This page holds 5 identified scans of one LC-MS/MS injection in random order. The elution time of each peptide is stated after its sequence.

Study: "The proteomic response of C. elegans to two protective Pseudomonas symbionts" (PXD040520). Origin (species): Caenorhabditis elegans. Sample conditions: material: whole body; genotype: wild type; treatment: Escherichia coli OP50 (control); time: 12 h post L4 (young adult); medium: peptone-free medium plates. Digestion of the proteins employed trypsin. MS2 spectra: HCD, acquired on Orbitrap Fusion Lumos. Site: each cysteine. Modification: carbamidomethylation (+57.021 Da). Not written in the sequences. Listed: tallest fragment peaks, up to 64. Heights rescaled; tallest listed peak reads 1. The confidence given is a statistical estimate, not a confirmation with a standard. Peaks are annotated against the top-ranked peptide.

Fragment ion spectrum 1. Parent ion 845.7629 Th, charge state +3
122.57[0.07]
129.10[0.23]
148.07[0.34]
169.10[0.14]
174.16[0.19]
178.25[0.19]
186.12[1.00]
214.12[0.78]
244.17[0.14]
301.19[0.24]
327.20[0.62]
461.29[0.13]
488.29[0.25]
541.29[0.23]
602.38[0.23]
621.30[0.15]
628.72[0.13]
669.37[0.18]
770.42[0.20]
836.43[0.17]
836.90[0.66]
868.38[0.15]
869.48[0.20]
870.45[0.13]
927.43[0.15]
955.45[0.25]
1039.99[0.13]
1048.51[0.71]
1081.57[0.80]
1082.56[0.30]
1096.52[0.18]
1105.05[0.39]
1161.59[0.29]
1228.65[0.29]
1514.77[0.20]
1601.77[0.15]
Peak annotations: {"y6": 669.37, "y7": 770.42, "y10": 1081.57, "y11": 1228.65, "y14": 1514.77, "y19++": 1048.51, "y20++": 1105.05, "y21++": 1161.59, "b2": 214.12, "b3": 327.20, "y1-H2O": 129.10, "y2-NH3++": 122.57, "y19-NH3++": 1039.99, "y20-NH3++": 1096.52, "a2": 186.12, "int. PDVTHA": 621.30}
Peptide call: NVIIWGNHSGTQFPDVTHATVNK [99%]
Retention time: 103.2 min

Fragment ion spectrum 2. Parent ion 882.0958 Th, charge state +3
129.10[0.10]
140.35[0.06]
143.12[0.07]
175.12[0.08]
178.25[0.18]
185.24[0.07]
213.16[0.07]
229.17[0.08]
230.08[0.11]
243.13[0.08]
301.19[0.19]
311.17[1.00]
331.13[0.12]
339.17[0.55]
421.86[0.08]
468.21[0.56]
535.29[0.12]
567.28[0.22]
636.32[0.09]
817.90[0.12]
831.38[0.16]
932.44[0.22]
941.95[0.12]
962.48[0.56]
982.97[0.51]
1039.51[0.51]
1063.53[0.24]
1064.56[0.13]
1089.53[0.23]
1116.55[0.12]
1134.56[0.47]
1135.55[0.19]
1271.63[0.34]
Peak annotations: {"y3": 301.19, "y5": 535.29, "y9": 962.48, "y10": 1063.53, "y11": 1134.56, "y12": 1271.63, "y12++": 636.32, "y15++": 817.90, "y17++": 932.44, "y18++": 982.97, "y19++": 1039.51, "b4": 339.17, "b5": 468.21, "b6": 567.28, "y1-H2O": 129.10, "y11-H2O": 1116.55, "a4": 311.17, "int. VI": 213.16, "int. ND": 230.08, "int. IE": 243.13, "int. TND": 331.13}
Peptide call: [Gln->pyro-Glu]-QGGIEVITNDYSLHATPACVSFGPK [99%]
Retention time: 139.3 min

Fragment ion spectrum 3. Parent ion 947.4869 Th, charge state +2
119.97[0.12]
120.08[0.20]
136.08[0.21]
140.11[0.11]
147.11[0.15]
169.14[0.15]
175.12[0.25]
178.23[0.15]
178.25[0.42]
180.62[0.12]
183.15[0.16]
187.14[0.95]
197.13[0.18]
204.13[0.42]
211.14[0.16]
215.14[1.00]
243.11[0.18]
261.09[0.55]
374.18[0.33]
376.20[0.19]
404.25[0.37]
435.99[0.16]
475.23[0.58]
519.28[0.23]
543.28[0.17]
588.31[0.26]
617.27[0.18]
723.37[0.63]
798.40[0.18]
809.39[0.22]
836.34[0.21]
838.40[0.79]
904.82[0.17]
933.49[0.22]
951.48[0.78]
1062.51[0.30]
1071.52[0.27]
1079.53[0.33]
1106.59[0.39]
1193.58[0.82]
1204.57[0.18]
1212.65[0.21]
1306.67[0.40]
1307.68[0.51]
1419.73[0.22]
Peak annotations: {"y1": 147.11, "y2": 204.13, "y4": 404.25, "y5": 519.28, "y7": 723.37, "y8": 838.40, "y9": 951.48, "y10": 1079.53, "y11": 1193.58, "y12": 1306.67, "b2": 215.14, "b4": 475.23, "b5": 588.31, "y10-NH3": 1062.51, "b2-H2O": 197.13, "b7-NH3": 798.40, "a2": 187.14, "int. NQ": 243.11, "int. ME": 261.09, "int. LME": 374.18, "Imm-F": 120.08}
Peptide call: TLMELLNQLDGFDSLGK [99%]
Retention time: 169.2 min

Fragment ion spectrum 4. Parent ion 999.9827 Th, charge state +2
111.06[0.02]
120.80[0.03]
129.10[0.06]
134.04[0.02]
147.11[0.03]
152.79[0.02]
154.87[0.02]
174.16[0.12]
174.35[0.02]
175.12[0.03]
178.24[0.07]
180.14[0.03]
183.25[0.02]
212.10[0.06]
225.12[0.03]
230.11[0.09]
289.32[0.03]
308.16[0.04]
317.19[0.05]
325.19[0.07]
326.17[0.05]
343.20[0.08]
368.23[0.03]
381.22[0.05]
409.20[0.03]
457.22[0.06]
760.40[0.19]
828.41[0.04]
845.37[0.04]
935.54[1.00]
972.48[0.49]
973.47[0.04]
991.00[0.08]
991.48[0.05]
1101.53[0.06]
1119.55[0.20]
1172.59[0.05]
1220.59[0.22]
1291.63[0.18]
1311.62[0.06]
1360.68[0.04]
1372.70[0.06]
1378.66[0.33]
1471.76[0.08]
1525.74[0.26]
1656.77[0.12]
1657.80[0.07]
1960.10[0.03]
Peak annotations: {"y1": 175.12, "y3": 317.19, "y7": 760.40, "y9": 972.48, "y10": 1119.55, "y11": 1220.59, "y12": 1291.63, "y13": 1378.66, "y14": 1525.74, "y15": 1656.77, "b2": 230.11, "b3": 343.20, "y10-H2O": 1101.53, "b2-H2O": 212.10, "b3-H2O": 325.19, "b3-NH3": 326.17, "b4-NH3": 457.22}
Peptide call: QTLMFSATFPDSVQEAAR [99%]
Retention time: 126.4 min

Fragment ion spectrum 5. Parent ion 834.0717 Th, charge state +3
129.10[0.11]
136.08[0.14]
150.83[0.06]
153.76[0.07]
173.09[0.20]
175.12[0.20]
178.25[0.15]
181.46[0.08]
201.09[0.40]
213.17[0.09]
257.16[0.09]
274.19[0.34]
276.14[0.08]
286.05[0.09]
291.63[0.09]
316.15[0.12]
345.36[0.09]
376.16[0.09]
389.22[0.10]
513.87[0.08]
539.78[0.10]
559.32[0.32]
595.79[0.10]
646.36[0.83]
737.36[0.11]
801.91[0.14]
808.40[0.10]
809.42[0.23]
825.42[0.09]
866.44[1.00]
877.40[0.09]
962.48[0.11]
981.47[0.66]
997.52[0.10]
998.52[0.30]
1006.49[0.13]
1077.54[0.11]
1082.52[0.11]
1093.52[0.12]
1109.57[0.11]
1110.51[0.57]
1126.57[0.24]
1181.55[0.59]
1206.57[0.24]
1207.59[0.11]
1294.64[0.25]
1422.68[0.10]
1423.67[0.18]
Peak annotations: {"y1": 175.12, "y2": 274.19, "y5": 559.32, "y6": 646.36, "y7": 809.42, "y8": 866.44, "y9": 981.47, "y10": 1110.51, "y11": 1181.55, "y12": 1294.64, "y13": 1423.67, "b2": 201.09, "b9": 1077.54, "b10": 1206.57, "y2-NH3": 257.16, "a2": 173.09, "int. M[Oxidation]K": 276.14, "int. LM[Oxidation]K": 389.22, "Imm-Y": 136.08}
Peptide call: AELNNFLM[Oxidation]KELAEDGYSGVEVR [99%]
Retention time: 124.4 min